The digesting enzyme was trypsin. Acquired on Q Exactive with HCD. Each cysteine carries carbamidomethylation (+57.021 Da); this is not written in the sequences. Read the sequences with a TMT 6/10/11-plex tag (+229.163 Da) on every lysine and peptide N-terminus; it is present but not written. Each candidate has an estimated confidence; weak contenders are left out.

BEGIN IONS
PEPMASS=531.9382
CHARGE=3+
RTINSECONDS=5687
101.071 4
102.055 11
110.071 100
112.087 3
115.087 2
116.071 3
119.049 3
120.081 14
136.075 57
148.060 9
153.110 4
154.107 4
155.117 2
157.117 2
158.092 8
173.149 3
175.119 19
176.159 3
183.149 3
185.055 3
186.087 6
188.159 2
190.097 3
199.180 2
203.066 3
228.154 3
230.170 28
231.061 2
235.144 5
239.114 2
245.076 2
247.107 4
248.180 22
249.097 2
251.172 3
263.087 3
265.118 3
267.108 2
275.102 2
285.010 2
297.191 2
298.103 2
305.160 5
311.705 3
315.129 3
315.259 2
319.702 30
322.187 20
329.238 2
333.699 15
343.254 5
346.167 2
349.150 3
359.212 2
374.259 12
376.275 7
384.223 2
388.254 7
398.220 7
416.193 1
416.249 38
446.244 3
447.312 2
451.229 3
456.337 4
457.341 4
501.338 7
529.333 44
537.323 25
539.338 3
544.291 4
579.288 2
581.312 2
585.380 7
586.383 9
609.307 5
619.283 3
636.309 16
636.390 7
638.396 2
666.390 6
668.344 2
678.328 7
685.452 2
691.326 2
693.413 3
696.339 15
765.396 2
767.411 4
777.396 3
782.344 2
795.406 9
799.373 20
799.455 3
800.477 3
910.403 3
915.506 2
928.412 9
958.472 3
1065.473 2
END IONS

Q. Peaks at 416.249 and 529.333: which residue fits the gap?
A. A difference of 113.084 is observed; it matches leucine or isoleucine (L/I), residue mass 113.084.

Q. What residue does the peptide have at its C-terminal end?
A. R = arginine.

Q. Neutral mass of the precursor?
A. 1592.793 Da = 3 × (m/z − 1.00728).

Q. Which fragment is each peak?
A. y1 175.119, y2 322.187, y3 451.229, y4 579.288, y5 636.309, y6 799.373, y7 928.412, y8 1065.473, b1 416.249, b2 529.333, b3 666.390, b3^2+ 333.699, b4^2+ 398.220, y1-NH3 158.092, y2-NH3 305.160, y5-NH3 619.283, y6-NH3 782.344, y7-H2O 910.403, a1 388.254, a2 501.338, a3 638.396, internal-GQ 186.087, internal-HE-CO 239.114, internal-HE-H2O 249.097, internal-HE 267.108, internal-GQE 315.129, internal-YGQ 349.150, imm Q 101.071, imm E 102.055, imm H 110.071, imm R-NH3 112.087, imm F 120.081, imm Y 136.075, intact tag 230.170

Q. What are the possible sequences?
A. WIHEYGQEFR
Chance of being right: 99%

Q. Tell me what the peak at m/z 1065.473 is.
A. m/z 1065.473 is y8: the last 8 residues (HEYGQEFR), charge 1+.

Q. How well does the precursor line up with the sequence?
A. The calculated m/z equals 531.9386; accordingly, the error equals -0.7 ppm.

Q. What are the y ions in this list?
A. y1, y2, y3, y4, y5, y6, y7 and y8.